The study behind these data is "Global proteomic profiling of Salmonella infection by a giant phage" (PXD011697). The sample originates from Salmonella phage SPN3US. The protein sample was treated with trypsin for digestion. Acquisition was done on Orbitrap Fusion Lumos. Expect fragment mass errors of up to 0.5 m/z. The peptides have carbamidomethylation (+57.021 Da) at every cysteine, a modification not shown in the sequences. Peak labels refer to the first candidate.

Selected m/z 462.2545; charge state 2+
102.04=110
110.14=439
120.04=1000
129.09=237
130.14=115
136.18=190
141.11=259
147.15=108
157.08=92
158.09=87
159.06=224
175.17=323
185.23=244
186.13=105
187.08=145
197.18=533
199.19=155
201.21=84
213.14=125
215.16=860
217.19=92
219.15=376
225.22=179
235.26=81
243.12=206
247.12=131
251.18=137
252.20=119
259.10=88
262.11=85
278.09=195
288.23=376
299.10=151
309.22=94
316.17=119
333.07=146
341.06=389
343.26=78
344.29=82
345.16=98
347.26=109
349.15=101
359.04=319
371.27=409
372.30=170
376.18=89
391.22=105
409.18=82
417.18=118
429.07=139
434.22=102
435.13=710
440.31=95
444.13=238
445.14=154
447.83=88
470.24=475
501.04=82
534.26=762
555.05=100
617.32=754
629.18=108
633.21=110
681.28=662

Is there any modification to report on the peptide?
Yes, specifically oxidation on M5.

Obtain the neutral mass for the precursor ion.
922.494 Da, i.e. (m/z − 1.00728) × 2.

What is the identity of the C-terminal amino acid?
Arginine, symbol R.

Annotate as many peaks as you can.
a1 102.04; immonium F 120.04; y1-H2O 157.08; y1 175.17; a2 215.16; b2-H2O 225.22; b2 243.12; y2 288.23; y5++ 341.06; y3-H2O 417.18; y3 435.13; y4 534.26; y5 681.28

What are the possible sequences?
ELFVM[Oxidation]LR 0.99

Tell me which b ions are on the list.
b2.

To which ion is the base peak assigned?
Identity of m/z 120.04: immonium F - the immonium ion of phenylalanine.

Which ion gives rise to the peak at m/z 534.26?
m/z 534.26 is labelled y4, which refers to the last 4 residues (VMLR), charge 1+.